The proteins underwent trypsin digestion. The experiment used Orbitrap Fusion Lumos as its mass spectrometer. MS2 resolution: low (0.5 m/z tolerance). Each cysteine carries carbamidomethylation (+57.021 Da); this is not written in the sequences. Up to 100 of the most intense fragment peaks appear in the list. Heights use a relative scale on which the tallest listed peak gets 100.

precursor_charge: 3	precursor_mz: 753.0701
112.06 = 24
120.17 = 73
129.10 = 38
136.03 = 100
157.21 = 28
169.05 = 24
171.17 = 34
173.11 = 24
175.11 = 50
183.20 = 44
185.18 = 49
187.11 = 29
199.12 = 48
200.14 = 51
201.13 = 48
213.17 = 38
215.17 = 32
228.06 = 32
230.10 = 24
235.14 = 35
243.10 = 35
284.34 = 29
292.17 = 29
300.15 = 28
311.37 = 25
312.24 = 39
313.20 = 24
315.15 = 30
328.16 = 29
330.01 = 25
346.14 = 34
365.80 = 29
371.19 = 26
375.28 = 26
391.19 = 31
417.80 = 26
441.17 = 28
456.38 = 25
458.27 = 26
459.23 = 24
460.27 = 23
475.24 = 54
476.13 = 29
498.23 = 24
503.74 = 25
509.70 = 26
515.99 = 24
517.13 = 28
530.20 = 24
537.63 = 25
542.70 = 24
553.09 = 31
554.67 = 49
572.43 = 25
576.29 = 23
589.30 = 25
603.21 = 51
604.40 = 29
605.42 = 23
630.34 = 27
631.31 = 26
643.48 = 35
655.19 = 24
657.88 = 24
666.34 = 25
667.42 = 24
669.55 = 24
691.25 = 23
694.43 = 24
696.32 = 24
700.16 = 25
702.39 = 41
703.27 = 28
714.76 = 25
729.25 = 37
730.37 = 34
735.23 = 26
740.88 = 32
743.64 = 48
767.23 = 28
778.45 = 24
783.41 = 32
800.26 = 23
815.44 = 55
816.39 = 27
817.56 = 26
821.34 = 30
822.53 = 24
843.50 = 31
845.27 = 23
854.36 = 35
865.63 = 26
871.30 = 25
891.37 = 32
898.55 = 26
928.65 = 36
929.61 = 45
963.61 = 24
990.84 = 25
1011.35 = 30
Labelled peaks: 175.11 [y1]; 475.24 [y4]; 603.21 [y5]; 702.39 [y6]; 815.44 [y7]; 928.65 [y8]; 630.34 [y11^2+]; 666.34 [y12^2+]; 199.12 [b2]; 312.24 [b3]; 891.37 [b17^2+]; 171.17 [a2]; 816.39 [y7 iso1]
Putative peptide: VVIATDEPTAAM[Oxidation]LLLVQGDQR via the M+1 peak 0.90
Bond coverage: 10 of 20
Order not fixed by the main ion series: A4-T9, A11-L13, G18-Q20